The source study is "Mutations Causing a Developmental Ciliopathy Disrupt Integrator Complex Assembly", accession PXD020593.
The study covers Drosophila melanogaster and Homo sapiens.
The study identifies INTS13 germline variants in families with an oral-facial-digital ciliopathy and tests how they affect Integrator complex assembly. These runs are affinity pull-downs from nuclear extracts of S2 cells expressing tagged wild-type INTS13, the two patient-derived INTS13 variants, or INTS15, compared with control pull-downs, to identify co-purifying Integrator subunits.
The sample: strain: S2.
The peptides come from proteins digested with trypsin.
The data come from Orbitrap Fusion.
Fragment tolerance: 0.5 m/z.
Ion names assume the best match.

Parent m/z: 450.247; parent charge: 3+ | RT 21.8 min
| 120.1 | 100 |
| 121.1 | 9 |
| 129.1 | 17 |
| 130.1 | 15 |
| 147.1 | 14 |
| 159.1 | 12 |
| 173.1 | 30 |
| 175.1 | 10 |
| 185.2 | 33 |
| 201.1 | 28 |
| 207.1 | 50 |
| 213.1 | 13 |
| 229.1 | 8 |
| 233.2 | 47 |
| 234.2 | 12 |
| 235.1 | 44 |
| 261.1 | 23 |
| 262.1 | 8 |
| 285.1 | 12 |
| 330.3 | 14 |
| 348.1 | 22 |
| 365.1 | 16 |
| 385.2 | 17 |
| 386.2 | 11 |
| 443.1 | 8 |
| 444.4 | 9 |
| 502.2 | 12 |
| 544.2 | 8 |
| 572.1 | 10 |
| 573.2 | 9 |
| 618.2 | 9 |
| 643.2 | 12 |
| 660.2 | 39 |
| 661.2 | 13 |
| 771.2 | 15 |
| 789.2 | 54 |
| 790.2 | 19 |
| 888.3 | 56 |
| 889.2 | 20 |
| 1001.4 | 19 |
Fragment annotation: 120.1 (imm. F); 147.1 (y1); 173.1 (a2); 201.1 (b2); 348.1 (b3); 365.1 (y3); 443.1 (b4-H2O); 502.2 (y4); 618.2 (y11++); 643.2 (y6-NH3); 660.2 (y6); 661.2 (y6 13C); 771.2 (y7-H2O); 789.2 (y7); 790.2 (y7 13C); 888.3 (y8); 889.2 (y8 13C); 1001.4 (y9)
Top hit: LSFLVEGTHFAK
Certainty: 0.99
Modifications: none
Elemental formula: C64H97N15O17
Order taken from the database: G7-T8, F10-A11